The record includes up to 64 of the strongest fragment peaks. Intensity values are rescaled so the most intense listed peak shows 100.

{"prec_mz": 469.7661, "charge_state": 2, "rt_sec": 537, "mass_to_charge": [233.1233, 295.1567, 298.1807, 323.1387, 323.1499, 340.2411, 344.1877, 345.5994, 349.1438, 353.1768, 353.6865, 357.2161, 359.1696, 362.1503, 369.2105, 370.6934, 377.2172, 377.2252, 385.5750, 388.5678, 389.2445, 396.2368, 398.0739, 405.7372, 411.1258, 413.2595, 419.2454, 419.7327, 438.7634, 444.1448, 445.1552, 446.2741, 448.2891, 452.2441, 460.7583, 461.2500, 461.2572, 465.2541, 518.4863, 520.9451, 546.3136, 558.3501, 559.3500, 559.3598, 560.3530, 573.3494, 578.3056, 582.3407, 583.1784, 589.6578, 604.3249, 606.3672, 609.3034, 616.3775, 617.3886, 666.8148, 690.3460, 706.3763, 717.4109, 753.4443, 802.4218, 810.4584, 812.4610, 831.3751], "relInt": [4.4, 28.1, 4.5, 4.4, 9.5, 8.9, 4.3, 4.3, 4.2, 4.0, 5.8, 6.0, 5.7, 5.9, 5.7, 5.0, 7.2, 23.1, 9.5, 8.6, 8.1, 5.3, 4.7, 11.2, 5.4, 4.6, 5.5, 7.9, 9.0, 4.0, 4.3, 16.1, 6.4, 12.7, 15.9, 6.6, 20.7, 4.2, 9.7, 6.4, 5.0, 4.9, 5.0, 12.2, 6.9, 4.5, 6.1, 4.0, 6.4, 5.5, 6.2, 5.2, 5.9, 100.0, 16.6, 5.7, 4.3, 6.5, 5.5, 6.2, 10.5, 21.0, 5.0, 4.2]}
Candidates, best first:
- GAGHGIGRLT 99%
PTMs: none
Elemental formula: C39H67N15O12
Monoisotopic mass: 937.5094 Da
Error: +8.8 ppm
Intensity explained: 44%
Backbone bonds with an ion: 7 of 9
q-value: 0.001
Residues whose order the peaks leave open: G1-A2, L9-T10
Marked peaks:
323.1499  b4
353.6865  b8++
362.1503  b5-H2O
377.2252  y7++
389.2445  y3
405.7372  y8++
446.2741  y4
460.7583  precursor-H2O++
461.2500  precursor-NH3++
559.3598  y5
616.3775  y6
706.3763  b8
753.4443  y7
802.4218  b9-NH3
810.4584  y8

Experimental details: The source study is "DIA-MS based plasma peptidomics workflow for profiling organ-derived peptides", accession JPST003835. The biological material was derived from Mus musculus. Sample conditions: material: liver; extract: endogenous peptide extract. No digest: the peptides were measured without adding a protease. The instrument used was timsTOF HT.